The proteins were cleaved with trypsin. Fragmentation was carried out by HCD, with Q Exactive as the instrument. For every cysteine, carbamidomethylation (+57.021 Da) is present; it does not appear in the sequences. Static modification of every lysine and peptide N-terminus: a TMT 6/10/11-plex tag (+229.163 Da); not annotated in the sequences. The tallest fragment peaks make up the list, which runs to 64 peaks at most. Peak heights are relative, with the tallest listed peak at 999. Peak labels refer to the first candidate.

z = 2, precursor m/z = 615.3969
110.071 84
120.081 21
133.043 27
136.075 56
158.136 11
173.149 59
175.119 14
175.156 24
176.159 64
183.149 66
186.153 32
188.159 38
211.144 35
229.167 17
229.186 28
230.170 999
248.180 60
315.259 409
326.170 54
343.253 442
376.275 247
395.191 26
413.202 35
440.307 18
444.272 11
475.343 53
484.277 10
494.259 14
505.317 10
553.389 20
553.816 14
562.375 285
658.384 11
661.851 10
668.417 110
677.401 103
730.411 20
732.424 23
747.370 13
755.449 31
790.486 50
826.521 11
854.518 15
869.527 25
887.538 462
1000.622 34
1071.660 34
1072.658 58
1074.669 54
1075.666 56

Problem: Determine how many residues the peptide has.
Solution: The peptide is 7 residues long.

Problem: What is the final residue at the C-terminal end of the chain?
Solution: K, that is, lysine.

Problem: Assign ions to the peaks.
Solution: {"376.275": "y(1) +K", "475.343": "y(2) +V", "562.375": "y(3) +S", "677.401": "y(4) +D", "790.486": "y(5) +L", "887.538": "y(6) +P", "444.272": "y(6)++", "343.253": "b(1) +L", "440.307": "b(2) +P", "553.389": "b(3) +L", "668.417": "b(4) +D", "755.449": "b(5) +S", "854.518": "b(6) +V", "869.527": "y(6)-H2O", "315.259": "a(1)", "826.521": "a(6)", "183.149": "int. PL-CO", "211.144": "int. PL", "326.170": "int. PLD", "413.202": "int. PLDS", "230.170": "intact tag"}

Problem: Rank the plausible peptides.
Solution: LPLDSVK, very strong, 98%